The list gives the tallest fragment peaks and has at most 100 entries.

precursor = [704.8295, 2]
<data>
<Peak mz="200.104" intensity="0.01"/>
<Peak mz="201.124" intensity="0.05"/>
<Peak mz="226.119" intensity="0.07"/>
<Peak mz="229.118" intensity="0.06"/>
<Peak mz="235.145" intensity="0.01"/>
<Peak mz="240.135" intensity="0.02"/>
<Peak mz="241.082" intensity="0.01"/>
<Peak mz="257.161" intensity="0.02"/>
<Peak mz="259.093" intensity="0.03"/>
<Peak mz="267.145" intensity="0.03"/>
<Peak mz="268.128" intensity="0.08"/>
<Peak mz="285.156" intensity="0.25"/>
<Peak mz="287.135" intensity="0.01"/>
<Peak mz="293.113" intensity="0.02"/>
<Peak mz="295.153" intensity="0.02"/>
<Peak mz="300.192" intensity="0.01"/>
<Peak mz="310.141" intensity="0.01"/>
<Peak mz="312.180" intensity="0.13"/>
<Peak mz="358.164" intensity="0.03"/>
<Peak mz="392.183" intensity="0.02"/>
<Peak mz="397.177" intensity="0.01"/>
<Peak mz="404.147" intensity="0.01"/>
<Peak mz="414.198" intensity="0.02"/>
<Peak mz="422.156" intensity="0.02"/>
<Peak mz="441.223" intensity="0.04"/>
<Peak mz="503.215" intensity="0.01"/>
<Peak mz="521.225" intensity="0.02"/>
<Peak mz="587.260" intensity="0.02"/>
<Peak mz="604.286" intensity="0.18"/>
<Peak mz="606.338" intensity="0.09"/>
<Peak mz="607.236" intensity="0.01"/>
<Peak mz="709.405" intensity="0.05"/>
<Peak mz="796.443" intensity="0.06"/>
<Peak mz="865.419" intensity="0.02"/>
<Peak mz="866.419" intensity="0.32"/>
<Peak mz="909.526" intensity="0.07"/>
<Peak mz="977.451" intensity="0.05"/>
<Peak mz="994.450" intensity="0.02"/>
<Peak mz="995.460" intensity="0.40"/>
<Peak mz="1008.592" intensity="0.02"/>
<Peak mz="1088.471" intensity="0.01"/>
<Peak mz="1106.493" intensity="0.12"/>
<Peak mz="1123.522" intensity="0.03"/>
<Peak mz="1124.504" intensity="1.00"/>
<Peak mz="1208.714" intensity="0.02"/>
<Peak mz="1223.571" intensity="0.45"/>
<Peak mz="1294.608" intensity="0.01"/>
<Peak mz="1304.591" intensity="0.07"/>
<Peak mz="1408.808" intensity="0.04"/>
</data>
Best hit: NAVEEYVYEMR(+6.02) (prob. 99%)
Mods: a heavy SILAC label on R11; Elemental formula: C55[13C]6H91N15O21S; Error: +0.6 ppm; Matched intensity: 84%; Species: Homo sapiens; Neutral mass: 1407.644 Da
Fragment assignments:
201.124	internal VE-CO
229.118	internal VE
241.082	internal EE-H2O
257.161	a3
259.093	internal EE
267.145	b3-H2O
268.128	b3-NH3
285.156	b3
293.113	internal EY
295.153	y2-NH3
312.180	y2
358.164	internal VEE
392.183	internal EYV
397.177	b4-NH3
404.147	internal EEY-H2O
414.198	b4
422.156	internal EEY
441.223	y3
521.225	internal VEEY
587.260	y4-NH3
604.286	y4
866.419	y6
977.451	y7-H2O
995.460	y7
1106.493	y8-H2O
1124.504	y8
1223.571	y9
1294.608	y10

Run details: The sample material stems from Homo sapiens. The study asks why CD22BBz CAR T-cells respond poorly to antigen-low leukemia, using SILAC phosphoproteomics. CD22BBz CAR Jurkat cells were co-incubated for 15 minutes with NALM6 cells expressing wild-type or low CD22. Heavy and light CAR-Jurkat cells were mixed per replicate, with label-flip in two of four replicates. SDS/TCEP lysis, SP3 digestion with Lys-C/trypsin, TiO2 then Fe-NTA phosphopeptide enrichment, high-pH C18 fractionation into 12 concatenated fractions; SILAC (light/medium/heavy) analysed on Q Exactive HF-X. Proteolysis: trypsin. Acquisition was done on Q Exactive HF-X. Fragment peaks have been charge-reduced to 1+ wherever their charge could be determined.